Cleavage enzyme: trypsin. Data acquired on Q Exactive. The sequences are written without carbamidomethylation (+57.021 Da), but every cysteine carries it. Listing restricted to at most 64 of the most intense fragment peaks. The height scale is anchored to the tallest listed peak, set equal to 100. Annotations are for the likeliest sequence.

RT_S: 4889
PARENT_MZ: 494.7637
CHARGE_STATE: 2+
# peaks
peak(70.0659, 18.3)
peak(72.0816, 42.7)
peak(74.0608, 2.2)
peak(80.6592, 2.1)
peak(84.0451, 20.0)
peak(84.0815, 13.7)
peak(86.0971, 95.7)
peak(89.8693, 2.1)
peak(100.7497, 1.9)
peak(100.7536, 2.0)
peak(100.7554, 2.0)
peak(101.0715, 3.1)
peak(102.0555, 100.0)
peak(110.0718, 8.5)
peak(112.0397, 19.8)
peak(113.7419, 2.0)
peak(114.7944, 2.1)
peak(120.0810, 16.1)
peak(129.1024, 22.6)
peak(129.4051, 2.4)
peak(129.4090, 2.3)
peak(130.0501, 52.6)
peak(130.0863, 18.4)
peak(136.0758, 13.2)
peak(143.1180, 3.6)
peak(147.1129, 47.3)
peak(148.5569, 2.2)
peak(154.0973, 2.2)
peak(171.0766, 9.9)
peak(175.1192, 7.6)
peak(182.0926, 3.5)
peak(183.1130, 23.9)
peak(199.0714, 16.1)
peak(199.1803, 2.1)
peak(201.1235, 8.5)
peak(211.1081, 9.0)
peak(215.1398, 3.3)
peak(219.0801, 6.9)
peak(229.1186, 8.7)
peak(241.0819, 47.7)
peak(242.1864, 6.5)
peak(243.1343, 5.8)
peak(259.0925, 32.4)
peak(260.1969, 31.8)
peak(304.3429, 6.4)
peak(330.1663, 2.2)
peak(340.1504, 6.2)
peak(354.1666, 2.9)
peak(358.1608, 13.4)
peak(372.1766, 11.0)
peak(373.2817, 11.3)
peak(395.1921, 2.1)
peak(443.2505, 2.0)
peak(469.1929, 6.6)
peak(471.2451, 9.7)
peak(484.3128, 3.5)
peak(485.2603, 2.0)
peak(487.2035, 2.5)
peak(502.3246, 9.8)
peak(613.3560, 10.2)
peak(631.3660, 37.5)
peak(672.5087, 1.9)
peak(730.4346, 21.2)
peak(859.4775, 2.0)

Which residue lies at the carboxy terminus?
K, lysine.

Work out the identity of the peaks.
147.1129 is y1, 260.1969 is y2, 373.2817 is y3, 502.3246 is y4, 730.4346 is y6, 859.4775 is y7, 259.0925 is b2, 372.1766 is b3, 487.2035 is b4, 129.1024 is y1-H2O, 130.0863 is y1-NH3, 242.1864 is y2-H2O, 484.3128 is y4-H2O, 241.0819 is b2-H2O, 354.1666 is b3-H2O, 469.1929 is b4-H2O, 102.0555 is a1, 201.1235 is internal ID-CO, 215.1398 is internal EI-CO, 229.1186 is internal ID, 243.1343 is internal EI, 340.1504 is internal EID-H2O, 358.1608 is internal EID, 471.2451 is internal IDEI, 84.0451 is E-H2O immonium, 84.0815 is K-NH3 immonium, 86.0971 is L/I immonium

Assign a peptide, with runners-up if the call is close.
EEIDEILK, 99%

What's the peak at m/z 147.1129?
m/z 147.1129 is assigned as y1, that is, the last residue (K), charge 1+.

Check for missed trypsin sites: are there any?
No, none.

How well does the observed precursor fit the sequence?
Referenced to the computed m/z of 494.7635, the error is +0.4 ppm.